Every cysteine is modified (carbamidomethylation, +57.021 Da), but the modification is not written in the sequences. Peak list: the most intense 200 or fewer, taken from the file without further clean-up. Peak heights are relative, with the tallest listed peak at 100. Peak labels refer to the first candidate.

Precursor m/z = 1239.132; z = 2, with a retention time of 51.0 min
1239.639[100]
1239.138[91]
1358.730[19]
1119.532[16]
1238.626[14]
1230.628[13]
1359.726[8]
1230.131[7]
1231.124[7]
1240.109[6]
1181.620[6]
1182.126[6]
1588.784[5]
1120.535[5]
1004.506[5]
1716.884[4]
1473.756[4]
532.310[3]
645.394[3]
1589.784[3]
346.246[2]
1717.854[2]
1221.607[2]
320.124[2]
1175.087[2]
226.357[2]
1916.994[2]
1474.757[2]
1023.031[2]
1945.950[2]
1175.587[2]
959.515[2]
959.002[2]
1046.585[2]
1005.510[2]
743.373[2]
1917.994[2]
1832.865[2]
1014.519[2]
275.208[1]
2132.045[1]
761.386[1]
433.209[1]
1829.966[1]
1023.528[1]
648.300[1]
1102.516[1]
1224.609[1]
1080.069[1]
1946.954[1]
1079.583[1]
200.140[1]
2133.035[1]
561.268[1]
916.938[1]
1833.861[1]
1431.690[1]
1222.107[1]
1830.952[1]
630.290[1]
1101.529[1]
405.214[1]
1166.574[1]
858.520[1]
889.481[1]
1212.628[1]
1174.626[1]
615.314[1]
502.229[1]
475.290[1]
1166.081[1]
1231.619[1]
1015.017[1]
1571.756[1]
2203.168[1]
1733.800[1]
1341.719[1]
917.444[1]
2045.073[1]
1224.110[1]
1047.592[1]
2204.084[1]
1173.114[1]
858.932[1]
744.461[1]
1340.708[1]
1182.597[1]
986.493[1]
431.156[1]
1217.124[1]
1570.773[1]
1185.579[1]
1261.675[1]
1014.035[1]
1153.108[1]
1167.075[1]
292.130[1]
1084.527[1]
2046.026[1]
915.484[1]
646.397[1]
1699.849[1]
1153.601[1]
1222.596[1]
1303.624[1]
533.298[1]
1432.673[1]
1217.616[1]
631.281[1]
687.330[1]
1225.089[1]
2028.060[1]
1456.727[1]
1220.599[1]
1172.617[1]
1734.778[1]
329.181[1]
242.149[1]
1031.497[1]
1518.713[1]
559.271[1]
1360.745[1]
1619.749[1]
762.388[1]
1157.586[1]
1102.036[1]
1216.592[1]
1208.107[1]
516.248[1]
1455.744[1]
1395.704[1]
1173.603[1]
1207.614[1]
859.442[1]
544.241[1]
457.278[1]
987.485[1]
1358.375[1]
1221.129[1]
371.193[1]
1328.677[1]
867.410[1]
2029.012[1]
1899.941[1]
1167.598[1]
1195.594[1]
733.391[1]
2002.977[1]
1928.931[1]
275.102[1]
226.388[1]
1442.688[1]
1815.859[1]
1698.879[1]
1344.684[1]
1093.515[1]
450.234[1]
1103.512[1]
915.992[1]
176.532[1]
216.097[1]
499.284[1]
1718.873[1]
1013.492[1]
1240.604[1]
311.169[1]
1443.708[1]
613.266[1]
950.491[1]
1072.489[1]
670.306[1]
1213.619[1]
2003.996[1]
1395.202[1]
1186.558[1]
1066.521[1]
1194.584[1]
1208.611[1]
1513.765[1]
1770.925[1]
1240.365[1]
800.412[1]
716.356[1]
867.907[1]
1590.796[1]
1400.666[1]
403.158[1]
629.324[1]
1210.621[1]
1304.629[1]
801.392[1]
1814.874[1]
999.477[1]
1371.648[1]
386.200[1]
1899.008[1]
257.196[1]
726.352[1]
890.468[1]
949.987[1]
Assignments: 275.21: y2 +KK; 346.25: y3 +A; 475.29: y4 +E; 532.31: y5 +G; 645.39: y6 +L; 744.46: y7 +V; 1046.59: y10 +STN; 1261.68: y12 +SQ; 1358.73: y13 +P; 1473.76: y14 +D; 1588.78: y15 +D; 1716.88: y16 +K; 1829.97: y17 +L; 915.48: y17++; 1916.99: y18 +S; 959.00: y18++; 2045.07: y19 +Q; 1023.03: y19++; 1079.58: y20++ +I; 1153.11: y21++ +F; 1181.62: y22++ +G; 320.12: b3 +N[Deamidated]GF; 433.21: b4 +I; 561.27: b5 +Q; 648.30: b6 +S; 761.39: b7 +L; 889.48: b8 +K; 1004.51: b9 +D; 1119.53: b10 +D; 1216.59: b11 +P; 1303.62: b12 +S; 1431.69: b13 +Q; 1518.71: b14 +S; 1619.75: b15 +T; 1733.80: b16 +N; 867.41: b16++; 1832.87: b17 +V; 916.94: b17++; 1945.95: b18 +L; 2002.98: b19 +G; 1066.52: b20++ +E; 1166.08: b22++ +AK; 257.20: y2-H2O; 457.28: y4-H2O; 1340.71: y13-H2O; 1455.74: y14-H2O; 1456.73: y14-NH3; 1570.77: y15-H2O; 1571.76: y15-NH3; 1698.88: y16-H2O; 1699.85: y16-NH3; 949.99: y18-H2O++; 1014.04: y19-H2O++; 1014.52: y19-NH3++; 1172.62: y22-H2O++; 544.24: b5-NH3; 630.29: b6-H2O; 743.37: b7-H2O; 986.49: b9-H2O; 1101.53: b10-H2O; 1102.52: b10-NH3; 1814.87: b17-H2O; 1815.86: b17-NH3; 1928.93: b18-NH3; 1093.52: b21-NH3++; 292.13: a3; 405.21: a4; 733.39: a7; 1230.13: precursor-H2O++; 1230.63: precursor-NH3++; 1239.14: precursor++; 200.14: internal AK; 216.10: internal QS; 242.15: internal IQ; 311.17: internal IQS-H2O; 329.18: internal IQS; 371.19: internal LGEA; 646.40: y6 isotope; 762.39: b7 isotope; 867.91: b16++ isotope; 915.99: y17++ isotope; 917.44: b17++ isotope; 950.49: y18-H2O++ isotope; 1005.51: b9 isotope; 1015.02: y19-NH3++ isotope; 1023.53: y19++ isotope; 1047.59: y10 isotope; 1103.51: b10-NH3 isotope; 1120.54: b10 isotope; 1153.60: y21++ isotope; 1166.57: b22++ isotope; 1167.08: b22++ 2nd isotope; 1173.11: y22-H2O++ isotope; 1182.13: y22++ isotope; 1231.12: precursor-NH3++ isotope; 1231.62: precursor-NH3++ 2nd isotope; 1239.64: precursor++ isotope; 1304.63: b12 isotope; 1341.72: y13-H2O isotope; 1359.73: y13 isotope; 1474.76: y14 isotope; 1589.78: y15 isotope; 1590.80: y15 2nd isotope; 1833.86: b17 isotope; 1917.99: y18 isotope; 1946.95: b18 isotope; 2004.00: b19 isotope
Peptide: N[Deamidated]GFIQSLKDDPSQSTNVLGEAKK, probability 99%
Molecular formula: C106H173N29O39; Theoretical neutral mass: 2476.2445 Da; Share of listed intensity explained: 84%; Bond coverage: 22 of 22; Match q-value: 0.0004; Precursor neutral mass: 2476.249 Da

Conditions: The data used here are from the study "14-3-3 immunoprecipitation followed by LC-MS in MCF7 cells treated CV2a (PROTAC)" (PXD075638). The origin of the sample is Homo sapiens. The sample: strain: MCF7; material: cells; extract: pan-14-3-3 immunoprecipitation. Digestion protease: trypsin. The measurements used Orbitrap Exploris 480 as the mass spectrometer and HCD for fragmentation.